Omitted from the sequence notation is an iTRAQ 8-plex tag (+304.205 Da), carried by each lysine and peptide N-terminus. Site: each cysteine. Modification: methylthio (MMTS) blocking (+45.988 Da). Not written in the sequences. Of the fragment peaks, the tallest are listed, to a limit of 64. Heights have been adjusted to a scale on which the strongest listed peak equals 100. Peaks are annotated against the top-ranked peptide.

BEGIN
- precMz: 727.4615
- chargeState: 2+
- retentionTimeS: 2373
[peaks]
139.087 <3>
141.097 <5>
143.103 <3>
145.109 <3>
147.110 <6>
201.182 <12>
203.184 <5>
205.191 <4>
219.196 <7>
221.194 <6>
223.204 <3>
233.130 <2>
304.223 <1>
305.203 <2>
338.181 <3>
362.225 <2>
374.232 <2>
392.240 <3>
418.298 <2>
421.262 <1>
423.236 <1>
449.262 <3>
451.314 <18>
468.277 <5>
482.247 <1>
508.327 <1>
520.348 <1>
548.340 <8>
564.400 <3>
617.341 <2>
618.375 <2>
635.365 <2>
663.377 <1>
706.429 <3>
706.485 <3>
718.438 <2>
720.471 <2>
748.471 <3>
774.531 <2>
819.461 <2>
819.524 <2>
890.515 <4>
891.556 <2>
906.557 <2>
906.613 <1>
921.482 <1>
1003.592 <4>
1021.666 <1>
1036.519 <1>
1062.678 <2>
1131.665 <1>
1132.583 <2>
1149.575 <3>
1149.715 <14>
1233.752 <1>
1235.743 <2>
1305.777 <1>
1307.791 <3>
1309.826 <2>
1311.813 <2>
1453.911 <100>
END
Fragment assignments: 451.314 [y1 +K], 564.400 [y2 +L], 706.485 [y4 +AA], 1062.678 [y8], 392.240 [b1 +S], 449.262 [b2 +G], 548.340 [b3 +V], 635.365 [b4 +S], 890.515 [b7 +LAA], 1003.592 [b8 +L], 617.341 [b4-H2O], 421.262 [a2], 520.348 [a3], 1453.911 [p]
Likeliest peptide: SGVSLAALK, firm
Modifications: only the fixed ones
Chemical formula: C51[13C]14H116N16[15N]2O18
Mass error: -2.8 ppm
Intensity explained: 53%
Cleavages seen: 7 of 8
Neutral mass: 1452.908 Da
Order not fixed by the main ion series: none

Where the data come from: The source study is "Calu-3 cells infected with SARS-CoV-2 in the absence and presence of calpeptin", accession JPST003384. The sample originates from Homo sapiens. The study examines how the proteome of the human lung adenocarcinoma cell line Calu-3 changes on SARS-CoV-2 infection. Infection was done with and without calpeptin, a cysteine protease inhibitor that acts on the viral protease Mpro and on host cathepsin L and calpain. Each sample was fractionated, apparently by cation exchange, and the fractions were analysed by LC-MS/MS. Recorded for this sample: strain: Calu-3; material: cells. The peptides come from proteins digested with trypsin. Spectra from TripleTOF 5600.